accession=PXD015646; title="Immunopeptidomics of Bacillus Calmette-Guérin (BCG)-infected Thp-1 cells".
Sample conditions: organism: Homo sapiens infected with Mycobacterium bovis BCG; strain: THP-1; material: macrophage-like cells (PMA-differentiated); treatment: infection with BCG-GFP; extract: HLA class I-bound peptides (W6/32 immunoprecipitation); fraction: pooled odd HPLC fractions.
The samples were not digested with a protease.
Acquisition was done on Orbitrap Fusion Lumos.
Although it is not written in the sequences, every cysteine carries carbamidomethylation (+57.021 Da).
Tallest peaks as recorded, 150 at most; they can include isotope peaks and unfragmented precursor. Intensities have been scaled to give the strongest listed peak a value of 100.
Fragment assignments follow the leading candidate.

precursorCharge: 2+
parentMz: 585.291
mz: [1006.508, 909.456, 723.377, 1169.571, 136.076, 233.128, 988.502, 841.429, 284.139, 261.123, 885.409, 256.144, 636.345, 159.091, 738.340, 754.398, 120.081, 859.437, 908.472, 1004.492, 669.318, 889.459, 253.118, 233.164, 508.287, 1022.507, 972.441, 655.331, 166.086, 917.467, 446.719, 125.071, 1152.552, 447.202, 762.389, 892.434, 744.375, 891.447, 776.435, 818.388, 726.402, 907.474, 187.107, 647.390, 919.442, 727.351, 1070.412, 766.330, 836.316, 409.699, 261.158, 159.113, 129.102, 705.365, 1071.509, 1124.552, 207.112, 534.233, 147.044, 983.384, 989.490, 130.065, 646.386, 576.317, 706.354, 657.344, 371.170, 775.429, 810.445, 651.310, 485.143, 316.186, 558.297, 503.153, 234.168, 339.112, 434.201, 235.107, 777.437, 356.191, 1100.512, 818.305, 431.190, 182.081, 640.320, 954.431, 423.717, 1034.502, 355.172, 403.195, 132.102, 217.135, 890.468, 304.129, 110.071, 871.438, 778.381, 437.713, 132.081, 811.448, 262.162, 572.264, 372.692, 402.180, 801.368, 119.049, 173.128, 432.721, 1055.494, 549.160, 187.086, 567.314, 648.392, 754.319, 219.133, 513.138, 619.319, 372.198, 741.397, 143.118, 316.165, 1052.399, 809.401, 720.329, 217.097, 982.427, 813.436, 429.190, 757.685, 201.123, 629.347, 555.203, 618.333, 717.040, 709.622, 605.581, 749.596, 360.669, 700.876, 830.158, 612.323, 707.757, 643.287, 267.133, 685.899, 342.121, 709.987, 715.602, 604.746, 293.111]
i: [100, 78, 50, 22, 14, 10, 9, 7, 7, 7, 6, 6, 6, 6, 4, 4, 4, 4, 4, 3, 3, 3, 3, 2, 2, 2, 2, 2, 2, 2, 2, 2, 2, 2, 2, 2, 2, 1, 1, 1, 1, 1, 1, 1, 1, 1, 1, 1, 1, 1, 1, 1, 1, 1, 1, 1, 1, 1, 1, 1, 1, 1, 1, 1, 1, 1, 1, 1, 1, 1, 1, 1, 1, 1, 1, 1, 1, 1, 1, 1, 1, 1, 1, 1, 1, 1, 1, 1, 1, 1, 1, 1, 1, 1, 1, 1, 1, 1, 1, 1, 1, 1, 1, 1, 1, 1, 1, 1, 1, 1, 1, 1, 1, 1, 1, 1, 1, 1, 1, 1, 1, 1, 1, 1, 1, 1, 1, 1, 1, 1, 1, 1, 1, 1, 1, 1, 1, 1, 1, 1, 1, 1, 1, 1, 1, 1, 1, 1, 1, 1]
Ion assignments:
120.081 → immonium F
136.076 → immonium Y
159.091 → immonium W
159.113 → internal VS-CO
166.086 → y1
187.107 → internal VS
233.128 → a2
235.107 → y2-H2O
253.118 → y2
256.144 → internal PW-CO
261.123 → b2
284.139 → internal PW
371.170 → internal PWS
372.198 → internal SQR
409.699 → b6^2+
429.190 → b3-H2O
446.719 → y7-NH3^2+
447.202 → b3
508.287 → y4
534.233 → b4
618.333 → y5-H2O
619.319 → y5-NH3
636.345 → y5
655.331 → internal PWSQR
705.365 → y6-H2O
706.354 → y6-NH3
723.377 → y6
754.398 → internal PWSQRV
801.368 → b6-NH3
818.388 → b6
891.447 → y7-H2O
892.434 → y7-NH3
909.456 → y7
917.467 → b7
988.502 → y8-H2O
989.490 → y8-NH3
1004.492 → b8
1006.508 → y8
1169.571 → p
Possible identities:
* YPWSQRVSF	99%
Chemical formula: C56H76N14O14
Intensity explained: 80%
Cleavages seen: 8 of 8
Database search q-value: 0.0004
Source protein: LIM domain kinase 1 (LIMK1, P53667)